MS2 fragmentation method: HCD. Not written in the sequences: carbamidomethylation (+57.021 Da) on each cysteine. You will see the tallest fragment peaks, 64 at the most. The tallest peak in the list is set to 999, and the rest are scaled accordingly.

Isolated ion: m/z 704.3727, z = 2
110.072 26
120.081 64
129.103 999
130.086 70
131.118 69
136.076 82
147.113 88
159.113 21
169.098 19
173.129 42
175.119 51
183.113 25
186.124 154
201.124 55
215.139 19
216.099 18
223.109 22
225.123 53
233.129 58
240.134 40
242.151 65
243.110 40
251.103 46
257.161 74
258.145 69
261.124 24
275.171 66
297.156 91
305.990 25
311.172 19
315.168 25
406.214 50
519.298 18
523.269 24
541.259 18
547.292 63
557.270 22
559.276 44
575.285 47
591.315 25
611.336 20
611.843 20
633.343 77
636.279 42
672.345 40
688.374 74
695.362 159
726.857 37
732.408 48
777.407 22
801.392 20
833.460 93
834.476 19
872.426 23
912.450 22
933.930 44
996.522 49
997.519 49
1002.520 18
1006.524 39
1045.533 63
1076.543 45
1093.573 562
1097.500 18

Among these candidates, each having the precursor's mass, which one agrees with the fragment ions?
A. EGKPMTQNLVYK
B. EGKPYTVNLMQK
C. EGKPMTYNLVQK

EGKPYTVNLMQK (B). b and y ions with a match: 6 for A, 14 for B and 7 for C.

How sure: 0.99
Peak identities: y1-H2O = 129.103 | y1-NH3 = 130.086 | imm Y = 136.076 | y1 = 147.113 | int TV-CO = 173.129 | int TV-H2O = 183.113 | int GK = 186.124 | int TV = 201.124 | int PY-CO = 233.129 | y2-H2O = 257.161 | y2-NH3 = 258.145 | int PY = 261.124 | y2 = 275.171 | b3-H2O = 297.156 | b3 = 315.168 | y3 = 406.214 | y4 = 519.298 | y9^2+ = 547.292 | b5-H2O = 557.270 | b5 = 575.285 | y10^2+ = 611.336 | y10^2+ isotope = 611.843 | y5 = 633.343 | int PYTVNL = 688.374 | p-H2O^2+ = 695.362 | y6 = 732.408 | y7 = 833.460 | b8-NH3 = 872.426 | y8 = 996.522 | y8 isotope = 997.519 | b9 = 1002.520 | y9-NH3 = 1076.543 | y9 = 1093.573